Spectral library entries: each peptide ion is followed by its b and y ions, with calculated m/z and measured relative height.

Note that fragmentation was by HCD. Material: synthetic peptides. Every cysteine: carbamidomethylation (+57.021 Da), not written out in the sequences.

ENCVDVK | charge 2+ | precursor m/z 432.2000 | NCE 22
* 147.11[37] = y_1
* 244.09[6] = b_2
* 246.18[58] = y_2
* 310.66[16] = y_5^2+
* 361.21[100] = y_3
* 367.68[6] = y_6^2+
* 404.12[3] = b_3
* 460.28[34] = y_4
* 618.22[5] = b_5
* 620.31[46] = y_5
* 734.35[6] = y_6

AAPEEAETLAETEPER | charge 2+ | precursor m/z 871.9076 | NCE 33
* 143.08[3] = b_2
* 175.12[25] = y_1
* 240.13[3] = b_3
* 369.18[3] = b_4
* 401.21[66] = y_3
* 498.22[10] = b_5
* 530.26[18] = y_4
* 569.26[6] = b_6
* 623.30[2] = y_11^2+
* 631.30[42] = y_5
* 698.30[5] = b_7
* 752.34[7] = y_13^2+
* 760.35[41] = y_6
* 799.35[2] = b_8
* 800.87[36] = y_14^2+
* 831.38[100] = y_7
* 836.39[2] = y_15^2+
* 912.43[5] = b_9
* 944.47[47] = y_8
* 983.47[1] = b_10
* 1045.52[69] = y_9
* 1112.51[1] = b_11
* 1174.56[50] = y_10
* 1245.60[52] = y_11
* 1374.64[32] = y_12
* 1503.68[12] = y_13
* 1600.73[7] = y_14

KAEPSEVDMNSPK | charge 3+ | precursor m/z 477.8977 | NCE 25
* 147.11[3] = y_1
* 244.17[8] = y_2
* 288.64[1] = y_5^2+
* 321.66[1] = b_6^2+
* 329.18[11] = b_3
* 331.20[4] = y_3
* 346.16[6] = y_6^2+
* 395.69[10] = y_7^2+
* 426.23[7] = b_4
* 445.24[16] = y_4
* 460.21[3] = y_8^2+
* 513.27[12] = b_5
* 576.28[28] = y_5
* 642.31[95] = b_6
* 691.31[100] = y_6
* 741.38[7] = b_7
* 790.38[23] = y_7
* 856.40[9] = b_8
* 919.42[3] = y_8

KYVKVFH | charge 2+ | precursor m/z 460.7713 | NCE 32
* 156.08[100] = y_1
* 292.17[7] = b_2
* 303.15[60] = y_2
* 391.23[17] = b_3
* 396.72[5] = y_6^2+
* 402.21[26] = y_3
* 530.31[24] = y_4
* 629.38[40] = y_5
* 792.44[40] = y_6

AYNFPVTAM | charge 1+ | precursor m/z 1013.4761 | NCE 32
* 150.06[13] = y_1
* 221.10[6] = y_2
* 235.11[37] = b_2
* 322.14[31] = y_3
* 349.15[100] = b_3
* 421.21[3] = y_4
* 496.22[27] = b_4
* 518.26[95] = y_5
* 593.27[10] = b_5
* 665.33[18] = y_6
* 692.34[4] = b_6
* 793.39[7] = b_7
* 864.43[7] = b_8

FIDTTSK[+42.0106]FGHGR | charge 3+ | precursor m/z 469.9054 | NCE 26
* 175.12[1] = y_1
* 232.14[7] = y_2
* 261.16[10] = b_2
* 369.20[4] = y_3
* 372.20[3] = y_6^2+
* 376.19[3] = b_3
* 415.72[8] = y_7^2+
* 426.22[12] = y_4
* 466.24[17] = y_8^2+
* 516.76[17] = y_9^2+
* 573.29[19] = y_5
* 574.28[100] = y_10^2+
* 630.82[14] = y_11^2+
* 743.39[7] = y_6
* 830.43[11] = y_7
* 931.47[7] = y_8

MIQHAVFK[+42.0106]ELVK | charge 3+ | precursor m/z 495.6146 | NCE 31
* 147.11[39] = y_1
* 245.13[10] = b_2
* 246.18[20] = y_2
* 255.63[9] = b_4^2+
* 291.15[12] = b_5^2+
* 329.71[1] = y_5^2+
* 359.27[17] = y_3
* 373.19[4] = b_3
* 403.24[13] = y_6^2+
* 488.31[28] = y_4
* 499.27[4] = b_8^2+
* 510.25[12] = b_4
* 556.83[83] = y_9^2+
* 563.79[2] = b_9^2+
* 581.29[34] = b_5
* 620.86[11] = y_10^2+
* 658.41[48] = y_5
* 677.40[54] = y_11^2+
* 680.35[21] = b_6
* 805.48[100] = y_6
* 827.42[9] = b_7
* 904.55[49] = y_7
* 975.59[64] = y_8
* 997.53[4] = b_8
* 1112.65[23] = y_9
* 1126.57[5] = b_9

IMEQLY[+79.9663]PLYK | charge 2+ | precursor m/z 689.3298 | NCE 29
* 147.11[14] = y_1
* 245.13[51] = b_2
* 310.18[17] = y_2
* 374.17[14] = b_3
* 438.72[19] = y_6^2+
* 502.23[12] = b_4
* 502.75[13] = y_7^2+
* 520.31[100] = y_4
* 567.27[11] = y_8^2+
* 615.32[3] = b_5
* 632.79[18] = y_9^2+
* 763.34[73] = y_5
* 858.35[6] = b_6
* 876.43[85] = y_6
* 955.40[2] = b_7
* 1004.49[17] = y_7
* 1133.53[86] = y_8
* 1264.57[26] = y_9

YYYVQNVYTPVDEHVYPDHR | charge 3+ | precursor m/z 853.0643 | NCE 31
* 175.12[17] = y_1
* 312.18[100] = y_2
* 327.13[70] = b_2
* 427.20[3] = y_3
* 490.20[27] = b_3
* 524.26[24] = y_4
* 526.75[2] = y_8^2+
* 584.26[4] = y_9^2+
* 589.27[6] = b_4
* 633.80[2] = y_10^2+
* 682.32[36] = y_11^2+
* 687.32[25] = y_5
* 732.85[12] = y_12^2+
* 786.39[13] = y_6
* 814.38[17] = y_13^2+
* 831.37[3] = b_6
* 863.91[3] = y_14^2+
* 920.93[5] = y_15^2+
* 923.45[12] = y_7
* 984.96[4] = y_16^2+
* 1034.50[5] = y_17^2+
* 1052.49[19] = y_8
* 1116.03[2] = y_18^2+
* 1167.52[8] = y_9
* 1266.59[5] = y_10
* 1363.64[32] = y_11
* 1464.69[8] = y_12
* 1627.75[6] = y_13

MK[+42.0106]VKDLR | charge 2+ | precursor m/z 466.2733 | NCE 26
* 175.12[5] = y_1
* 288.20[100] = y_2
* 302.15[28] = b_2
* 400.75[14] = y_6^2+
* 403.23[6] = y_3
* 531.32[15] = y_4
* 630.39[38] = y_5
* 644.34[61] = b_5
* 800.50[8] = y_6

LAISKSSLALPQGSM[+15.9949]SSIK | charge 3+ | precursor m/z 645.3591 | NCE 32
* 147.11[8] = y_1
* 185.13[14] = b_2
* 260.20[2] = y_2
* 298.21[3] = b_3
* 347.23[2] = y_3
* 385.24[4] = b_4
* 427.21[1] = y_8^2+
* 434.26[3] = y_4
* 436.27[2] = b_9^2+
* 475.73[100] = y_9^2+
* 513.34[4] = b_5
* 532.28[3] = y_10^2+
* 581.30[2] = y_5
* 600.37[10] = b_6
* 668.33[5] = y_6
* 687.40[25] = b_7
* 725.35[43] = y_7
* 800.49[15] = b_8
* 818.93[1] = y_16^2+
* 853.41[12] = y_8
* 871.52[39] = b_9
* 950.46[61] = y_9
* 984.61[13] = b_10
* 1063.55[2] = y_10

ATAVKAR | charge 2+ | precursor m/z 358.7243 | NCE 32
* 173.09[29] = b_2
* 175.12[88] = y_1
* 237.16[12] = y_4^2+
* 246.16[20] = y_2
* 272.68[23] = y_5^2+
* 323.21[24] = y_6^2+
* 374.25[78] = y_3
* 473.32[62] = y_4
* 544.36[100] = y_5
* 645.40[16] = y_6

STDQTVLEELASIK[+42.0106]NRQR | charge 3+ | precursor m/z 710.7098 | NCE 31
* 175.12[2] = y_1
* 189.09[12] = b_2
* 304.11[3] = b_3
* 432.17[3] = b_4
* 472.28[2] = y_7^2+
* 507.79[3] = y_8^2+
* 533.22[3] = b_5
* 564.34[7] = y_9^2+
* 628.86[14] = y_10^2+
* 632.29[1] = b_6
* 693.38[33] = y_11^2+
* 749.92[100] = y_12^2+
* 799.45[71] = y_13^2+
* 849.98[85] = y_14^2+
* 914.01[34] = y_15^2+
* 943.54[1] = y_7
* 971.52[61] = y_16^2+
* 1022.05[1] = y_17^2+